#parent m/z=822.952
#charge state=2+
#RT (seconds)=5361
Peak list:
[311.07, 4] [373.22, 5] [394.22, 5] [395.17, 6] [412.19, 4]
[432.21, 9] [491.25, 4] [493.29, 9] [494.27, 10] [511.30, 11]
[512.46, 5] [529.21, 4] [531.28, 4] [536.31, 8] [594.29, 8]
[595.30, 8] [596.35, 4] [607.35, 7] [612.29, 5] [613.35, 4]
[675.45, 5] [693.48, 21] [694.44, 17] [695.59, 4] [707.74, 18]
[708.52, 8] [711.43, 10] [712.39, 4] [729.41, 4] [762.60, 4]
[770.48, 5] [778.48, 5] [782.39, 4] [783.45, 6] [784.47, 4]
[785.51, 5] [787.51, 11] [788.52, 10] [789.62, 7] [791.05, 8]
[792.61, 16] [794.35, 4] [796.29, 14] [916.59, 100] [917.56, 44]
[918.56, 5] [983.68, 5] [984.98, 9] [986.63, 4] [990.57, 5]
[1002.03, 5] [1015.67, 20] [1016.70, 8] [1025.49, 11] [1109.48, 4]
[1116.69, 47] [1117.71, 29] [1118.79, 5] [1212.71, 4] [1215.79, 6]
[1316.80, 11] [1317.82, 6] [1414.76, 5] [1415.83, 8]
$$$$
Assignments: 491.25 [y4], 916.59 [y8], 1015.67 [y9 +V], 1116.69 [y10 +T], 1215.79 [y11 +V], 1316.80 [y12 +T], 1415.83 [y13 +V], 729.41 [b7], 373.22 [y3-17], 511.30 [b5-18], 711.43 [b7-18], 917.56 [y8 iso1], 1016.70 [y9 iso1], 1117.71 [y10 iso1], 1317.82 [y12 iso1]
Peptide matches:
- QTVTVTVPNTITGWK | 99%
Modified residues: none
Elemental formula: C74H121N19O23
Calculated mass: 1643.8883 Da
Share of listed intensity explained: 48%
Cleavages seen: 7 of 14
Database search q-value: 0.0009
Taxon: Gallus gallus
Observed mass: 1643.889 Da
Order not shown by the fragments: Q1-T2, P8-I11, T12-K15

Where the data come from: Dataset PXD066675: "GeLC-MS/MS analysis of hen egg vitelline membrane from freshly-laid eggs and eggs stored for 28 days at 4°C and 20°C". Source species: Gallus gallus. The proteins were cleaved with trypsin. Run on LTQ Orbitrap Velos. Fragment m/z values are accurate only to about 0.5.